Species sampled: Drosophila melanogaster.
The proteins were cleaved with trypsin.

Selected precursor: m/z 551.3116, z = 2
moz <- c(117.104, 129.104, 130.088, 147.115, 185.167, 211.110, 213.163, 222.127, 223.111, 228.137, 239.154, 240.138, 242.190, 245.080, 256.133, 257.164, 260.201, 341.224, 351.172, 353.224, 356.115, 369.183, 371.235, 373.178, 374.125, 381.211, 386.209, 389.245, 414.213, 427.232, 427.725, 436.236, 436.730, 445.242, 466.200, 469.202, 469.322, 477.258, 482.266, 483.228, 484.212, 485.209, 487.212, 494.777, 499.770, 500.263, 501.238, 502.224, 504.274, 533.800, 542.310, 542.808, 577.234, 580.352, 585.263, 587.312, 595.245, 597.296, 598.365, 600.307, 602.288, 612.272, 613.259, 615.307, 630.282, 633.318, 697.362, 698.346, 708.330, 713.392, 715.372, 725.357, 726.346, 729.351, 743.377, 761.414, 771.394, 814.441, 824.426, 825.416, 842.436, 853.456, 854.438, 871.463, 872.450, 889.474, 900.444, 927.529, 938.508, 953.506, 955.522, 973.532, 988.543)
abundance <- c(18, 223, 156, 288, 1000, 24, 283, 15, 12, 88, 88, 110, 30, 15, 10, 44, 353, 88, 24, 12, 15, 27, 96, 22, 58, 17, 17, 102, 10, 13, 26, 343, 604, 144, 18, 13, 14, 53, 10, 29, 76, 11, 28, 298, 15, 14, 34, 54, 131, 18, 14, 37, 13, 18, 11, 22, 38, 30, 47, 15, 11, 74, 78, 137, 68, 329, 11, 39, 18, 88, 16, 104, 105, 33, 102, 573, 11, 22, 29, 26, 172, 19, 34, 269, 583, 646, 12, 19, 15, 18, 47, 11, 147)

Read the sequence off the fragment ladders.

Taking the precursor at m/z 551.3116 with its charge of 2+, we get a neutral mass of 1100.609 Da.

y series, C-terminal end first, starting from the mass of water plus a proton (19.018):
y1 147.115: +128.097 = K
y2 260.201: +113.086 = L/I
y3 389.245: +129.044 = E
y4 504.274: +115.029 = D
y5 633.318: +129.044 = E
y6 761.414: +128.096 = K
y7 889.474: +128.060 = Q
y8 988.543: +99.069 = V
MH+ minus the last y ion: 113.07 = L/I

b-ion ladder, read starting at the N-terminus, from a single proton (1.007):
b2 213.163: +212.156 = a gap (could be L/I + V, in either order)
b3 341.224: +128.061 = Q
b4 469.322: +128.098 = K
b5 598.365: +129.043 = E
b6 713.392: +115.027 = D
b7 842.436: +129.044 = E
b8 955.522: +113.086 = L/I
From the final b ion to the full peptide (MH+, water subtracted): 128.08 = K

The spectrum matches LVQKEDELK, whose calculated mass is 1100.608 Da. The mass differences alone cannot distinguish L from I.

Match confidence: 99%
Peak labels: y(1)-H2O (129.104) | y(1)-NH3 (130.088) | y(1) (147.115) | a(2) (185.167) | b(2) (213.163) | internal VQ (228.137) | y(2)-H2O (242.190) | internal ED (245.080) | internal QK (257.164) | y(2) (260.201) | b(3) (341.224) | internal EDE-H2O (356.115) | y(3)-H2O (371.235) | internal KED (373.178) | internal EDE (374.125) | y(6)++ (381.211) | internal QKE (386.209) | y(3) (389.245) | y(7)-H2O++ (436.236) | y(7)-NH3++ (436.730) | y(7)++ (445.242) | b(4) (469.322) | internal EDEL (487.212) | y(8)++ (494.777) | internal QKED (501.238) | internal KEDE (502.224) | y(4) (504.274) | p-H2O++ (542.310) | p-NH3++ (542.808) | b(5)-H2O (580.352) | b(5) (598.365) | y(5)-H2O (615.307) | y(5) (633.318) | b(6) (713.392) | y(6) (761.414) | a(7) (814.441) | b(7)-H2O (824.426) | b(7)-NH3 (825.416) | b(7) (842.436) | y(7)-H2O (871.463) | y(7)-NH3 (872.450) | y(7) (889.474) | a(8) (927.529) | b(8) (955.522) | y(8) (988.543)